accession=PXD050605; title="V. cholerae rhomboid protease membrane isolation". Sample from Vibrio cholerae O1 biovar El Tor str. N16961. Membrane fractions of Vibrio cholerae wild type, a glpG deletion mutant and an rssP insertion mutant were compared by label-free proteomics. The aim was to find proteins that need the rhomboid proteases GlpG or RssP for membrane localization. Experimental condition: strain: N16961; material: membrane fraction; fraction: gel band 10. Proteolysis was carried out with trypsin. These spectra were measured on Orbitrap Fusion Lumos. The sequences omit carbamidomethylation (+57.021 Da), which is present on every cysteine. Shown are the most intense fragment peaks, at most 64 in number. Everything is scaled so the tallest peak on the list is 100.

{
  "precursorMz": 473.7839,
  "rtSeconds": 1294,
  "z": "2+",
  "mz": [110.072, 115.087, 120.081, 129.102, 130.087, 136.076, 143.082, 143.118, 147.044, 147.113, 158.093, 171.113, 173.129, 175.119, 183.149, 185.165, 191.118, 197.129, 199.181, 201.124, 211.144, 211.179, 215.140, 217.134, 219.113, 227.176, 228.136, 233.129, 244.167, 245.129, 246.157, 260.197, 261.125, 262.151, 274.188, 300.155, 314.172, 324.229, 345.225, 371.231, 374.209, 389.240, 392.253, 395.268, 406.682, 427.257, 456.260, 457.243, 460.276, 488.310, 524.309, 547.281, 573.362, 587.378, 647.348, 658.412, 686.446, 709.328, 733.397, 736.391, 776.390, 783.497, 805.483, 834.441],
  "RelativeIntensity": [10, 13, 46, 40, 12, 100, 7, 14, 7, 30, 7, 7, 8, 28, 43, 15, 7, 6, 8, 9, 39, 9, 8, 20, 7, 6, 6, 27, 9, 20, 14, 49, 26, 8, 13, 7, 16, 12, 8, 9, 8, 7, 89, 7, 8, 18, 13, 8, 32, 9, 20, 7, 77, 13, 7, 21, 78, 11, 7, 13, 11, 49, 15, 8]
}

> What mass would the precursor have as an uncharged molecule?
From (m/z − 1.00728) × 2 we get 945.553 Da.

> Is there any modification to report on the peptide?
No, nothing to report.

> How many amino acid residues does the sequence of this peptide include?
Number of residues: 8.

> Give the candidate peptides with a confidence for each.
YPLIAELK - 99%

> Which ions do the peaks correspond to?
imm Y (136.076), y7^2 (392.253), y6 (686.446), y5 (573.362), y2 (260.197), y7 (783.497), int(PL-CO) (183.149), y1-H2O (129.102), int(PL) (211.144), y4 (460.276), y1 (147.113), a2 (233.129), b2 (261.125), int(PLIAE) (524.309), int(LIAE) (427.257), int(IAE) (314.172), y1-NH3 (130.087), int(PLI) (324.229), y3-H2O (371.231), int(LI-CO) (199.181), b3 (374.209), y3 (389.240), int(PLIA) (395.268), int(LI) (227.176)

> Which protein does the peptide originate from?
Aldehyde-alcohol dehydrogenase (VC_2033, Q9KQG5), residues 847 to 854.

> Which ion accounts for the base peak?
Peak at m/z 136.076, assigned imm Y: the immonium ion of tyrosine.

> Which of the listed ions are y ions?
y1, y2, y3, y4, y5, y6 and y7.